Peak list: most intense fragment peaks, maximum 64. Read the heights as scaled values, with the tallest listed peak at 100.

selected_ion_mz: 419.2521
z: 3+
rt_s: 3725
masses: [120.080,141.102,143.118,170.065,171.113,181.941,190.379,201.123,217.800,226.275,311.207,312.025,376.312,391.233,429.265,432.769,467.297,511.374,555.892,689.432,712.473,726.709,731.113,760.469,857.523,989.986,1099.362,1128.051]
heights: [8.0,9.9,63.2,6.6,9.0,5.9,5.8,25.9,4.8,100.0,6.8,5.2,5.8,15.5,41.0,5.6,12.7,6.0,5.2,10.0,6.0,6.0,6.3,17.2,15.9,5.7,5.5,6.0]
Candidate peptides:
1. AVEVPAGLKPFK	strong
Mods: none | Cleavages seen: 5 of 11 | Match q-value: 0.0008 | Protein: Uncharacterized protein (CHLRE_11g478800v5, A0A2K3D8I4) | Residues: 360-371 | Taxon: Chlamydomonas reinhardtii | Observed mass: 1254.734 Da | Residues the ladder does not order: A1-V2, E3-V4, G7-K9, P10-K12
Annotated peaks: y3 (391.23); y6 (689.43); y7 (760.47); y8 (857.52); y8^2+ (429.27); b2 (171.11); a2 (143.12); PAGLK internal (467.30); immonium F (120.08)

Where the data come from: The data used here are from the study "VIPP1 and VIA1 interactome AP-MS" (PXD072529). Species in the dataset: Synechocystis sp. PCC 6803 and Chlamydomonas reinhardtii. The protein sample was treated with trypsin for digestion. Fragmentation mode: HCD.